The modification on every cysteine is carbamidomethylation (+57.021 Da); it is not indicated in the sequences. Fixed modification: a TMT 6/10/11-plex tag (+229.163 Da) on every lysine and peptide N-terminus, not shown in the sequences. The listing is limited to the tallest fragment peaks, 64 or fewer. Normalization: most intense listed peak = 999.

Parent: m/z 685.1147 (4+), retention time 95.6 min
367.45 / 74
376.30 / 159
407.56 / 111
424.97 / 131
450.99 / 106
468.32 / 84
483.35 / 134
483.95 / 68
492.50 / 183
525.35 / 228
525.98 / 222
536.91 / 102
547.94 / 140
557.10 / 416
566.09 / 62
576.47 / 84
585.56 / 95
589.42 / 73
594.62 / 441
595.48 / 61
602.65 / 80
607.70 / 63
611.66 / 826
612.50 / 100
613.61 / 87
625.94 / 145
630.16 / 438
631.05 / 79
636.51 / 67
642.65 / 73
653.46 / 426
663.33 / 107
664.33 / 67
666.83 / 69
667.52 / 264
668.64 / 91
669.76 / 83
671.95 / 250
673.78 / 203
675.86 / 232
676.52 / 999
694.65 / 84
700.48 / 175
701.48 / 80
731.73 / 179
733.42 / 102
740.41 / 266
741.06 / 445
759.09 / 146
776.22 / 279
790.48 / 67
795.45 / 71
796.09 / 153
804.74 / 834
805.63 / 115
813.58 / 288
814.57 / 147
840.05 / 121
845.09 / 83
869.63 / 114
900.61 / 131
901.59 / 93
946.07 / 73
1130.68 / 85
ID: LEEVLSTEGAEEN(deam)GNSDKK - very likely; or LEEVLSTEGAEENGN(deam)SDKK - long shot
The site of the modification is ambiguous.
Chemical formula: C107[13C]12H196N25[15N]3O44
Monoisotopic mass: 2736.4274 Da
Precursor error: +0.8 ppm
Matched intensity: 46%
Backbone bonds with an ion: 13 of 18
Organism: Homo sapiens
Observed mass: 2736.430 Da
Marked peaks under the best match:
y2++	367.45
y1	376.30
y3++	424.97
y4++	468.32
y5++	525.35
y11+++	536.91
b9-H2O++	585.56
b9++	594.62
y7++	611.66
b10++	630.16
y14+++	642.65
b11++	694.65
b4	700.48
b4 iso1	701.48
y2	733.42
y9++	740.41
b12++	759.09
y10++	776.22
y11++	804.74
b5	813.58
b5 iso1	814.57
b14++	845.09
b6	900.61
b6 iso1	901.59
b8	1130.68

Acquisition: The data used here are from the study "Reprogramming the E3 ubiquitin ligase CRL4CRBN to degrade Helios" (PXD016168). organism=Homo sapiens. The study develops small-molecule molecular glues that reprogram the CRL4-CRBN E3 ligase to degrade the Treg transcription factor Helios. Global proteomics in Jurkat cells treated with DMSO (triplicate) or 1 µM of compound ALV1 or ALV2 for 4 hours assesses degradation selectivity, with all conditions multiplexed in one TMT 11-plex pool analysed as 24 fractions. Sample details: run type: fraction series; strain: Jurkat; material: cells; health: T-cell acute lymphoblastic leukemia cell line; time: 4 hours; tmt channels: vehicle (DMSO) x3, ALV1 1 µM, ALV2 1 µM; fraction: 22. Cleavage enzyme: trypsin. Which instrument and fragmentation? Orbitrap Fusion Lumos and CID. MS2 resolution: low (0.5 m/z tolerance).